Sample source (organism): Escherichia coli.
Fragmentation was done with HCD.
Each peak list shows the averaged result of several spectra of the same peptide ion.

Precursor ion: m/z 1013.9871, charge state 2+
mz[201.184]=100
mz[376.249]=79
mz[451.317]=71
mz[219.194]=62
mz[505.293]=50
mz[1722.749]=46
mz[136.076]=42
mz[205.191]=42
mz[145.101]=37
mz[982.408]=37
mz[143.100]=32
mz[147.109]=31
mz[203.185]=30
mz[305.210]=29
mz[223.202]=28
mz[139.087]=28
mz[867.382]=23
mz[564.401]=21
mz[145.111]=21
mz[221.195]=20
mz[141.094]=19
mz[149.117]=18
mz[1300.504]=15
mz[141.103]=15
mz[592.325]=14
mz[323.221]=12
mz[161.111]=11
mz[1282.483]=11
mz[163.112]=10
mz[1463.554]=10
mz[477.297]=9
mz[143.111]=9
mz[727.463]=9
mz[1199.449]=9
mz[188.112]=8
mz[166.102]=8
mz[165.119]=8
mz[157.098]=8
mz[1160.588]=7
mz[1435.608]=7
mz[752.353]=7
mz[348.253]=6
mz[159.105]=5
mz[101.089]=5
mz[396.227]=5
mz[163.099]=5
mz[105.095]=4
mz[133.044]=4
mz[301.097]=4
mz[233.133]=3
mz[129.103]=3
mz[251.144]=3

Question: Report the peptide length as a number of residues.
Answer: 12 residues in total.

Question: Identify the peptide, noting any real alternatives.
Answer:
  [iTRAQ8plex]-AESC[Carbamidomethyl]DDC[Carbamidomethyl]GTYLK[iTRAQ8plex], near certain, 99%

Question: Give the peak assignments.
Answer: 133.044 imm(C(cam)), 136.076 imm(Y), 305.210 tag ion, 348.253 a1, 376.249 b1, 451.317 y1, 477.297 a2, 505.293 b2, 564.401 y2, 592.325 b3, 727.463 y3, 752.353 b4, 867.382 b5, 982.408 b6, 1160.588 y7, 1199.449 b8, 1282.483 b9-H2O, 1300.504 b9, 1463.554 b10